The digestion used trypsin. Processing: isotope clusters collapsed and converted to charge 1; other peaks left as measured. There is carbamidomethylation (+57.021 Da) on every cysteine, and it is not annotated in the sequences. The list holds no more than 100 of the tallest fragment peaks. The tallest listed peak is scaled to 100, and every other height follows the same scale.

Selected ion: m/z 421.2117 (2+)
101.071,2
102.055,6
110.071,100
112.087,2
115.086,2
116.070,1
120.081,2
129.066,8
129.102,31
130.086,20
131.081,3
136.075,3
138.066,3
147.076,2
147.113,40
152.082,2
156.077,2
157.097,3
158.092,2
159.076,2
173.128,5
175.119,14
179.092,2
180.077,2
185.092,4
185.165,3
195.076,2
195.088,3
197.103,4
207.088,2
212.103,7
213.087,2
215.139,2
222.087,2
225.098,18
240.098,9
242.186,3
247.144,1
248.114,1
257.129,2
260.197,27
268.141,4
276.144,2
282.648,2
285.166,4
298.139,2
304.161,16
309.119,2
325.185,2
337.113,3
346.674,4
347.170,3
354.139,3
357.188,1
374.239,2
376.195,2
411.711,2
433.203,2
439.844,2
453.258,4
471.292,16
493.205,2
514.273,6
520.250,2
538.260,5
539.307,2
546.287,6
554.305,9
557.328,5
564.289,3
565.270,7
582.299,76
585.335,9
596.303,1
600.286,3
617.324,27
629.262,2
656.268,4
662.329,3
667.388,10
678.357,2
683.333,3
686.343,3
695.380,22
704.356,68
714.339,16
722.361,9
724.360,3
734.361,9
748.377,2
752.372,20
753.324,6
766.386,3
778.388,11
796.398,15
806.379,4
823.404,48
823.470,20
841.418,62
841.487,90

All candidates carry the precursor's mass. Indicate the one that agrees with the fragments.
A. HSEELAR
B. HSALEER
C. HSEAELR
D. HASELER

It's B: HSALEER. Matched b and y ions stand at 5 for A, 8 for B, 5 for C and 5 for D.

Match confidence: 0.99
Marked peaks: {"110.071": "immonium H", "704.356": "y6+", "841.418": "parent+", "617.324": "y5+", "225.098": "b2+", "304.161": "y2+", "175.119": "y1+", "546.287": "y4+", "102.055": "immonium E", "538.260": "b5+", "197.103": "a2+", "268.141": "a3+", "686.343": "y6-H2O+", "520.250": "b5-H2O+", "433.203": "y3+", "112.087": "immonium R-NH3", "158.092": "y1-NH3+", "207.088": "b2-H2O+"}